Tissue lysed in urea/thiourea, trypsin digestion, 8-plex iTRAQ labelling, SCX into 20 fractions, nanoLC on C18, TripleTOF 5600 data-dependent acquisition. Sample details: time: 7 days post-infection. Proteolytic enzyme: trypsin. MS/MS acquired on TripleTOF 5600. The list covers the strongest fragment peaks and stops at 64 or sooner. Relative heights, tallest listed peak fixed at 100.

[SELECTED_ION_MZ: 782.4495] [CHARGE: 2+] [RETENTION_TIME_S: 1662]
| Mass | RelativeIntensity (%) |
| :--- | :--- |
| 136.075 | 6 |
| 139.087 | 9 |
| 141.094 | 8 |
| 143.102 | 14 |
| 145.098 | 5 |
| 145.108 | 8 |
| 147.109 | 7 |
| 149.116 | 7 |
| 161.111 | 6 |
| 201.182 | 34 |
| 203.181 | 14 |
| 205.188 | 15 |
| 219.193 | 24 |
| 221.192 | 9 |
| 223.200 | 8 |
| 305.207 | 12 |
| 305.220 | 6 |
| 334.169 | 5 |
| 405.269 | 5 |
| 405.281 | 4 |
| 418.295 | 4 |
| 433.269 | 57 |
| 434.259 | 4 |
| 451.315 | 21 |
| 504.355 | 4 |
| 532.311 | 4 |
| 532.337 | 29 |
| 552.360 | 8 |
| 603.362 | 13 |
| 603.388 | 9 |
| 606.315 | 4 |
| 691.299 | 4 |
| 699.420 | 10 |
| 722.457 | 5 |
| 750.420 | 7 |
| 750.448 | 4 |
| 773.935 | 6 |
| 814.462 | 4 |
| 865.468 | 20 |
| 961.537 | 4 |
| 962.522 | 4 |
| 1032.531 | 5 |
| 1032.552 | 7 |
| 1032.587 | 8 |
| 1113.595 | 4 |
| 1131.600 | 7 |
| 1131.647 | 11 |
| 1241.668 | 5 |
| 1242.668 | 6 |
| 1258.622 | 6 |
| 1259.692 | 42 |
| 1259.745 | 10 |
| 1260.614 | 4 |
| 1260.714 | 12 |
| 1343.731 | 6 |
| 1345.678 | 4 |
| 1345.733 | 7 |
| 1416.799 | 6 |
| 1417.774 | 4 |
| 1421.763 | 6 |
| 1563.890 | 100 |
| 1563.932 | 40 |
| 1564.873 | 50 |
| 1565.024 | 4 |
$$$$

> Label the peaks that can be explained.
1563.890 → parent
433.269 → b1
532.337 → b2
451.315 → y1
865.468 → b5
1131.647 → y7
699.420 → y3
603.388 → b3
552.360 → y2
1032.552 → y6
773.935 → parent-17(2+)
1113.595 → b7
814.462 → y4
961.537 → y5
750.448 → b4
405.281 → a1

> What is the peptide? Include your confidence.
{"(+304.21)-QVAFDFTK(+304.21)": "very high"}

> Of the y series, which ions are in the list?
y1, y2, y3, y4, y5, y6 and y7.

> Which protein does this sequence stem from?
ENTH domain-containing protein (PICALM, A0ABI7YYW7), residues 140 to 147.

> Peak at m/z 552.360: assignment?
At m/z 552.360: y2, corresponding to the last 2 residues (TK), charge 1+.

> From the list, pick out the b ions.
b1, b2, b3, b4, b5 and b7.